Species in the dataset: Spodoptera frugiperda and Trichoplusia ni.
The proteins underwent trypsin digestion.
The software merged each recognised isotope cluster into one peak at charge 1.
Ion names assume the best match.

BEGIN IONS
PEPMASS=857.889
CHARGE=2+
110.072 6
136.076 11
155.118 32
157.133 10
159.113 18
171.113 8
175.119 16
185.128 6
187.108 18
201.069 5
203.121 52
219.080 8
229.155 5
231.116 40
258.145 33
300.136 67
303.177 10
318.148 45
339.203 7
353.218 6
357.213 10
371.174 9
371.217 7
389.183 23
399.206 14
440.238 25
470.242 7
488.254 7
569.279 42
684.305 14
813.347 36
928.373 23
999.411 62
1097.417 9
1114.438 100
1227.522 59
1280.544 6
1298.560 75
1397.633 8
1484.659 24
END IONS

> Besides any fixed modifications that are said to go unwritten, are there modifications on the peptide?
None to report.

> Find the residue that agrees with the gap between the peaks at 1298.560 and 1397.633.
The observed gap, 99.073, agrees with the residue mass of valine (V), 99.068.

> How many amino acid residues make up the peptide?
Number of residues: 15.

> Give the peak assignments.
110.072 = imm(H) | 157.133 = internal AI-CO | 159.113 = internal SV-CO | 171.113 = internal VA | 175.119 = y1 | 185.128 = internal AI | 187.108 = internal SV | 201.069 = internal MS-H2O | 203.121 = a2 | 219.080 = internal MS | 231.116 = b2 | 258.145 = internal SVA | 300.136 = b3-H2O | 303.177 = y2 | 318.148 = b3 | 389.183 = internal MSVA | 399.206 = b4-H2O | 440.238 = y3 | 470.242 = b5-H2O | 488.254 = b5 | 569.279 = y4 | 684.305 = y5 | 813.347 = y6 | 928.373 = y7 | 999.411 = y8 | 1097.417 = y9-NH3 | 1114.438 = y9 | 1227.522 = y10 | 1280.544 = y11-H2O | 1298.560 = y11 | 1397.633 = y12 | 1484.659 = y13

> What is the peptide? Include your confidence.
VMSVAIDADEDEHQR [99%]